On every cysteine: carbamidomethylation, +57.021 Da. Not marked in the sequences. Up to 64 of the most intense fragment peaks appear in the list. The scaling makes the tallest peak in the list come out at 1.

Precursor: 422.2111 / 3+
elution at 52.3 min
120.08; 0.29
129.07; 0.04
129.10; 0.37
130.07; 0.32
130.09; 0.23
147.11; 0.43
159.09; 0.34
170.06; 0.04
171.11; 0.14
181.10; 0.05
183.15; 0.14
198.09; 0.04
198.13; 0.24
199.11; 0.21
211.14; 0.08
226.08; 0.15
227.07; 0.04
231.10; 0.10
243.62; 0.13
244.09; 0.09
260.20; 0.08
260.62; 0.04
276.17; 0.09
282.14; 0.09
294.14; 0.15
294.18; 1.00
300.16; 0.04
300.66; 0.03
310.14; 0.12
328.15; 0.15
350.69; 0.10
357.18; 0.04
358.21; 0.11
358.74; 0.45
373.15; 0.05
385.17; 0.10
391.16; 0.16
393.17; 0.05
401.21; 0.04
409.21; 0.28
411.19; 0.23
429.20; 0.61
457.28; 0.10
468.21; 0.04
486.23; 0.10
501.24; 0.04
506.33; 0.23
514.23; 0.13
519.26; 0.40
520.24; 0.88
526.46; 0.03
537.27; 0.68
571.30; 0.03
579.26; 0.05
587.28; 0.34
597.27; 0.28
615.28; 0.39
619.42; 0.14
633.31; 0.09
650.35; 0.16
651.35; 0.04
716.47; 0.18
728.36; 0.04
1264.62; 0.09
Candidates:
1) TPTEWIQDFK [confident]
Modifications: none
Formula: C59H85N13O18
Bonds covered: 8 of 9
Species: Homo sapiens
Fragment matches:
120.08,imm(F)
129.10,y1-H2O
130.09,y1-NH3
147.11,y1
159.09,imm(W)
171.11,a2
181.10,b2-H2O
199.11,b2
231.10,int(TE)
244.09,int(QD)
260.62,y4-NH3^2
276.17,y2-H2O
282.14,b3-H2O
294.18,y2
300.16,b3
310.14,int(PTE-H2O)
328.15,int(PTE)
357.18,int(IQD)
391.16,int(QDF)
401.21,a4
409.21,y3
411.19,b4-H2O
429.20,b4
514.23,int(PTEW)
519.26,y4-H2O
520.24,y4-NH3
537.27,y4
587.28,a5
597.27,b5-H2O
615.28,b5
650.35,y5
728.36,b6
1264.62,prec

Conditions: The biological material was derived from Homo sapiens. Protein cleavage by trypsin. Fragmentation mode: HCD.